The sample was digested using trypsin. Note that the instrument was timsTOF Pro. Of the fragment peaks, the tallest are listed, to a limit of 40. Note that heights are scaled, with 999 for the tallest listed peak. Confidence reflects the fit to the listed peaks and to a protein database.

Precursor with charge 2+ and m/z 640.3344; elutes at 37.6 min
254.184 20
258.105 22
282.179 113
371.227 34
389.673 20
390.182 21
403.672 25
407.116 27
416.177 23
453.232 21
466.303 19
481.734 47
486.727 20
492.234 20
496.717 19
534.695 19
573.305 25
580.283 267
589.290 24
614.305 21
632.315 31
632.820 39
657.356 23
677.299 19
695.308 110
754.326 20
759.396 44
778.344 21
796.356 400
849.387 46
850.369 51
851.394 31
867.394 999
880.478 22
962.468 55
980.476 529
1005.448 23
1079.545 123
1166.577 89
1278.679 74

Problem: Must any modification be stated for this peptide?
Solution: No.

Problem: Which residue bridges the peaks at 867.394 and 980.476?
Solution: gap=113.082; residue=leucine or isoleucine (L/I); residue mass=113.084

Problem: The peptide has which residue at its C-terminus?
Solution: Arginine (R)

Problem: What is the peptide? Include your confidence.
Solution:
#1 LSVIATDQNYR (99%)

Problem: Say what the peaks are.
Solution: 282.18 [b3-H2O] | 371.23 [internal SVIA] | 389.67 [y6-H2O++] | 416.18 [internal ATDQ] | 466.30 [b5-H2O] | 481.73 [y8-H2O++] | 580.28 [y4] | 677.30 [y5-H2O] | 695.31 [y5] | 778.34 [y6-H2O] | 796.36 [y6] | 849.39 [y7-H2O] | 850.37 [y7-NH3] | 867.39 [y7] | 962.47 [y8-H2O] | 980.48 [y8] | 1079.55 [y9] | 1166.58 [y10]

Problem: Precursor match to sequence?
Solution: Taking 640.3357 as the calculated m/z, the error equals -2.0 ppm.

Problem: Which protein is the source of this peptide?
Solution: Collagen, type VI, alpha 1 (A0A8K9XUV1, Oncorhynchus mykiss), residues 195 to 205 (shared; other genes: 6).

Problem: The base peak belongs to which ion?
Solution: The ion observed at m/z 867.394 is y7. It represents the last 7 residues (ATDQNYR), charge 1+.